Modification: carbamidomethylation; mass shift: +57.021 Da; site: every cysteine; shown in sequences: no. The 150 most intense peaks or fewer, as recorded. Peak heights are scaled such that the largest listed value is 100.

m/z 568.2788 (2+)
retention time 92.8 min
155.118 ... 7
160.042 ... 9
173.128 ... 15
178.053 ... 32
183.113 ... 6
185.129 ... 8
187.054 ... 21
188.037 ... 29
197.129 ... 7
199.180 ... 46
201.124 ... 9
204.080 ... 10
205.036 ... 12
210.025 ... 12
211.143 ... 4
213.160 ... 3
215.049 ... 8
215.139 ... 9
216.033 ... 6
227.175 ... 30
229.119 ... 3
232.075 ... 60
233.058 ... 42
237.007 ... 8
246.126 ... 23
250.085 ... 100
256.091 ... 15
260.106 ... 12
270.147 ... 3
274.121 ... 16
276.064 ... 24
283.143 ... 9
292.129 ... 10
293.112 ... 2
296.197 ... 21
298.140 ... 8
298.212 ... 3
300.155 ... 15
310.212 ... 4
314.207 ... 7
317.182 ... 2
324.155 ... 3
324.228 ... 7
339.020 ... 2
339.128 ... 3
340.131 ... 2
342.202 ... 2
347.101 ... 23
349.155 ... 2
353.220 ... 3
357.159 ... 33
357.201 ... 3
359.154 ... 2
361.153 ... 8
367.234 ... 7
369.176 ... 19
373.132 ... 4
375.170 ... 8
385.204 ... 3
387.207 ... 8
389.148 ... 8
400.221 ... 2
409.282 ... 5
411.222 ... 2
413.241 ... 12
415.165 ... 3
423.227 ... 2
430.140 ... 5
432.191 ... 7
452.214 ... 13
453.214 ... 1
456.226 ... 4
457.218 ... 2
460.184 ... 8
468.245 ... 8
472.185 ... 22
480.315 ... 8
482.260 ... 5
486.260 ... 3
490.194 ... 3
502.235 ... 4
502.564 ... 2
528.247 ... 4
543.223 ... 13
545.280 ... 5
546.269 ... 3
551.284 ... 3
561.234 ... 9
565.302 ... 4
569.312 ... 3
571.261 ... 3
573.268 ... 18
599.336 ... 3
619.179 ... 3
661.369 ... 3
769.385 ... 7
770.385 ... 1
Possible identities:
1) LLADCITVCA [99%]
PTMs: only the fixed ones | Molecular formula: C47H82N12O16S2 | Calculated monoisotopic mass: 1134.5413 Da | Matched intensity: 42% | Backbone bonds with an ion: 6 of 9 | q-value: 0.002 | Neutral mass: 1134.543 Da | Order taken from the database: I6-T7, C9-A10
Fragment ions: 250.085 -> y2+ | 349.155 -> y3+ | 227.175 -> b2+ | 298.212 -> b3+ | 413.241 -> b4+ | 573.268 -> b5+ | 232.075 -> y2-H2O+ | 432.191 -> y4-H2O+ | 545.280 -> y5-H2O+ | 769.385 -> b7-H2O+ | 199.180 -> a2+ | 296.197 -> int(ITV-H2O) | 300.155 -> int(LAD) | 314.207 -> int(ITV) | 347.101 -> int(ADC) | 357.159 -> int(CIT-H2O) | 361.153 -> int(TVC) | 375.170 -> int(CIT) | 389.148 -> int(DCI) | 460.184 -> int(LADC) | 490.194 -> int(DCIT) | 770.385 -> b7-H2O+ 13C

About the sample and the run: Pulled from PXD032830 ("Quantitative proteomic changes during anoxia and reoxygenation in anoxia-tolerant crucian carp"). Recorded for this sample: organism: Carassius carassius. The digesting enzyme was trypsin. Recorded on Q Exactive.